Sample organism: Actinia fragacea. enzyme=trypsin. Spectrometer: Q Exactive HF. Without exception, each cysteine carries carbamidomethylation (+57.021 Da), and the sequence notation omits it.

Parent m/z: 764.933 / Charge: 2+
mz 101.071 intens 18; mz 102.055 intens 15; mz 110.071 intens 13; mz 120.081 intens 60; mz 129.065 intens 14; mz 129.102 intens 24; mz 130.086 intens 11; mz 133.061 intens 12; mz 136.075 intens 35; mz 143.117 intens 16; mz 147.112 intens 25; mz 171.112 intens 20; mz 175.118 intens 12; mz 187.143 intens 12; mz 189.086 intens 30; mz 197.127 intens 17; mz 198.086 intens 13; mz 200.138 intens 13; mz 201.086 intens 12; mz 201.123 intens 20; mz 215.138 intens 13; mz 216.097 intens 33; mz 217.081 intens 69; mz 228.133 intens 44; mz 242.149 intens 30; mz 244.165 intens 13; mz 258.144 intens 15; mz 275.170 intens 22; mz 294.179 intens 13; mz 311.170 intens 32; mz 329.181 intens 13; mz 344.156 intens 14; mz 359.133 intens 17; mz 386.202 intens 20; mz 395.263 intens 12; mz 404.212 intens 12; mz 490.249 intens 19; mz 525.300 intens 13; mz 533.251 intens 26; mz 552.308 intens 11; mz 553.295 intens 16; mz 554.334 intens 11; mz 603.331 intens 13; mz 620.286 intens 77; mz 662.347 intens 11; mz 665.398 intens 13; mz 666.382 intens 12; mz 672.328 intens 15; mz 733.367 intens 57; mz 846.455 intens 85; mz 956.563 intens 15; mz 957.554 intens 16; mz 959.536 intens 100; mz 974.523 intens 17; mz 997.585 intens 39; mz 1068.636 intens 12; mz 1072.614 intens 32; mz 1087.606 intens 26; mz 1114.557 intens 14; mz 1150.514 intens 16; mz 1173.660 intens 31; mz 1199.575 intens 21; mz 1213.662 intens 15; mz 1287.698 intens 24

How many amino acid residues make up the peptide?
It has 14 residues.

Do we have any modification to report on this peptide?
No.

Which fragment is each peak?
147.112  y(1) +K
275.170  y(2) +Q
404.212  y(3) +E
533.251  y(4) +E
620.286  y(5) +S
733.367  y(6) +L
846.455  y(7) +L
959.536  y(8) +L
1072.614  y(9) +L
1173.660  y(10) +T
1287.698  y(11) +N
129.065  b(2) +GA
242.149  b(3) +L
129.102  y(1)-18
130.086  y(1)-17
258.144  y(2)-17
386.202  y(3)-18
552.308  b(6)-18
553.295  b(6)-17
665.398  b(7)-18
666.382  b(7)-17
101.071  a(2)
187.143  int(TL-28)
189.086  int(SE-28)
197.127  int(TL-18)
198.086  int(NT-18)
200.138  int(LN-28)
201.123  int(LS)
215.138  int(TL)
216.097  int(NT)
217.081  int(SE)
228.133  int(LN)
311.170  int(LNT-18)
329.181  int(LNT)
102.055  E immonium

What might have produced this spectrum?
GALNTLLLLSEEQK
Reliability: high